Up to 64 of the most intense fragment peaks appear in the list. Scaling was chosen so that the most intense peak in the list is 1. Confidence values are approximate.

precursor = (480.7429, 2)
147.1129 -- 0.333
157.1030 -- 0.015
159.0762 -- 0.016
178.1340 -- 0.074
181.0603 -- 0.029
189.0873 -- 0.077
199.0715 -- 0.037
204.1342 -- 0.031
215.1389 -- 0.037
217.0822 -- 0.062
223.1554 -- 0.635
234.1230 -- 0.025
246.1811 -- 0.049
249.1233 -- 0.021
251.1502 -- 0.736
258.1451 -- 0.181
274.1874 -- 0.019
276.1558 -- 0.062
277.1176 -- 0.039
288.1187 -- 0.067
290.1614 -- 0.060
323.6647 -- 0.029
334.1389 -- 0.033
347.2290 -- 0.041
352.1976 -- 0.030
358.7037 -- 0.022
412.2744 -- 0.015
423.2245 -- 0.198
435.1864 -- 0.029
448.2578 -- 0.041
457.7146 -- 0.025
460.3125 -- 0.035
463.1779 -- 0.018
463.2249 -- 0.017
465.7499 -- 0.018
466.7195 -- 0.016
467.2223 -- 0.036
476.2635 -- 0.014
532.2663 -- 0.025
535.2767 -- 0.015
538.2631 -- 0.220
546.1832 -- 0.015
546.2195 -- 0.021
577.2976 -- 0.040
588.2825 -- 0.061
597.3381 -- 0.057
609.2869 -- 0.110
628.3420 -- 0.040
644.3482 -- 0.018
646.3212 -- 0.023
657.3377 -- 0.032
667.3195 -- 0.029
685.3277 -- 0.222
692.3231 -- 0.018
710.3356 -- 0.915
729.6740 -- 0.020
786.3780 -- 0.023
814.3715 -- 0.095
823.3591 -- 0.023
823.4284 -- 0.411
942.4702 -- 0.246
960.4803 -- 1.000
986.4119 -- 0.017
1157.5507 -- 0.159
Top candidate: HLTGEFEK (confidence 99%)
Calculated mass: 959.4712 Da | Precursor error: +0.0 ppm | Backbone bonds with an ion: 5 of 7 | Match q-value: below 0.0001 | Neutral mass: 959.471 Da | Residues the ladder does not order: H1-L2, G4-E5
Annotated peaks: 147.1129: y1, 159.0762: int. TG, 215.1389: int. LT, 223.1554: a2, 249.1233: int. EF-28, 251.1502: b2, 258.1451: y2-18, 276.1558: y2, 277.1176: int. EF, 288.1187: int. TGE, 334.1389: int. GEF, 352.1976: b3, 423.2245: y3, 435.1864: int. TGEF, 538.2631: b5, 609.2869: y5, 657.3377: a6, 667.3195: b6-18, 685.3277: b6, 692.3231: y6-18, 710.3356: y6, 786.3780: a7, 814.3715: b7, 960.4803: p

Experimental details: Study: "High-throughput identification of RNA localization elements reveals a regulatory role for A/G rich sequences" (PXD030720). Sample organism: Mus musculus. Sample conditions: material: RNA pull-down eluate from differentiated neuronal cell lysate; extract: desthiobiotinylated RNA affinity purification. Protease: trypsin. The instrument used was Q Exactive HF. Fragment m/z values are singly charged equivalents where a charge could be assigned, and as recorded otherwise.